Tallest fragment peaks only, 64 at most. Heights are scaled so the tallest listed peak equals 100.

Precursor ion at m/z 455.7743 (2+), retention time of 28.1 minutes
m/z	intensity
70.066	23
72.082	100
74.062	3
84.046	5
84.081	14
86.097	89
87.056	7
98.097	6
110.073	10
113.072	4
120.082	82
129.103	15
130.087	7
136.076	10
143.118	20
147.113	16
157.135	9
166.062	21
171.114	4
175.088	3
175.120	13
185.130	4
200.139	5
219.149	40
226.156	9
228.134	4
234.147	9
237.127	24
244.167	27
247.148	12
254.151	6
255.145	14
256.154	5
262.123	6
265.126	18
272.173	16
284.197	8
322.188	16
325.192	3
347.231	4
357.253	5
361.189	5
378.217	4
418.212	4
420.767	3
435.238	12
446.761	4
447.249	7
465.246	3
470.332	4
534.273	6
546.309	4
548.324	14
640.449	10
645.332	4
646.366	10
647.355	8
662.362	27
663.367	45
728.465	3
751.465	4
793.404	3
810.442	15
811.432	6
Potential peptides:
* [Formyl]-HVLSVLSK, probability 75%
Neutral mass: 909.534 Da
Peak identities: 72.082 immonium V, 86.097 immonium L/I, 166.062 b1, 147.113 y1, 129.103 y1-H2O, 84.081 immonium K-NH3, 110.073 immonium H, 234.147 y2, 130.087 y1-NH3, 378.217 b3, 347.231 y3, 546.309 b5-H2O, 465.246 b4, 728.465 y7-NH3

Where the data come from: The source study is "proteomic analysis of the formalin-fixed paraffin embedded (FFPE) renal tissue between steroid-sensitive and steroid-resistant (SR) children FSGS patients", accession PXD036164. Species of origin: Homo sapiens. Sample details: material: kidney biopsy, formalin-fixed paraffin-embedded; clinical group: focal segmental glomerulosclerosis (children). Proteins were digested with trypsin. Instrument and fragmentation method: Q Exactive HF, HCD.